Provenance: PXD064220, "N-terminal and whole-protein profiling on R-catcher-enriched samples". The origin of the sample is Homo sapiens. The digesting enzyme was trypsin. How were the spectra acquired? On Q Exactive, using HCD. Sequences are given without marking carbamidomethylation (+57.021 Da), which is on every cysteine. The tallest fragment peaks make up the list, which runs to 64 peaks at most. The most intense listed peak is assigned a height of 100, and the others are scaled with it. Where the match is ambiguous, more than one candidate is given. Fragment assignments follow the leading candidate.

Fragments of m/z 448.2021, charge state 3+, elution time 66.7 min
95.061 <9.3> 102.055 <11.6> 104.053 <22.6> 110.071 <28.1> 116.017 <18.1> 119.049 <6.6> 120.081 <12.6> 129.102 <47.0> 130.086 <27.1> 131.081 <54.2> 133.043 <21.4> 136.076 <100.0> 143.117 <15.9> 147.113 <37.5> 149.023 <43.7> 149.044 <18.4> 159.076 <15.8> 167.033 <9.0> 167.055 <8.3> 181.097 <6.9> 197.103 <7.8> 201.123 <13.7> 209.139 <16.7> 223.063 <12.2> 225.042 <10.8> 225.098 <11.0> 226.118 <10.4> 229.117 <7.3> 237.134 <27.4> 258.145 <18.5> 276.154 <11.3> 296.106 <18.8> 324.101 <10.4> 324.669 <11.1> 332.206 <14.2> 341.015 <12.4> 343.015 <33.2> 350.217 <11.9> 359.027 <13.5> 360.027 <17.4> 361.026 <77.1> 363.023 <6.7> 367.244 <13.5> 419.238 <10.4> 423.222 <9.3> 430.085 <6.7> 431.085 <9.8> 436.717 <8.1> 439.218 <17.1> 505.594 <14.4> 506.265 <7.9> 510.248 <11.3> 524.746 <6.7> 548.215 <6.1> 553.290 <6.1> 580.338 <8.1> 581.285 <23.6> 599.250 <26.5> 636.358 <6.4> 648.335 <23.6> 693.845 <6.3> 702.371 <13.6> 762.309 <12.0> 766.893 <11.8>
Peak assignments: imm. E at 102.055, imm. H at 110.071, y1-18 at 129.102, y1-17 at 130.086, imm. C(cam) at 133.043, imm. Y at 136.076, y1 at 147.113, a2 at 209.139, b2 at 237.134, y2-18 at 258.145, y2 at 276.154, b3-18 at 332.206, b3 at 350.217, y3 at 439.218, b4 at 510.248, a5 at 553.290, b5 at 581.285, y4 at 599.250, y5 at 762.309
Candidate sequences:
- HVLCAYCYEK [0.99]
PTMs: only the fixed ones; Formula: C59H87N15O17S2; Monoisotopic mass: 1341.5846 Da; Bond coverage: 8 of 9; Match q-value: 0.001; Protein match: Large ribosomal subunit protein bL32m (MRPL32, Q9BYC8); Organism: Homo sapiens; Observed mass: 1341.584 Da; Stretches of unproven order: H1-V2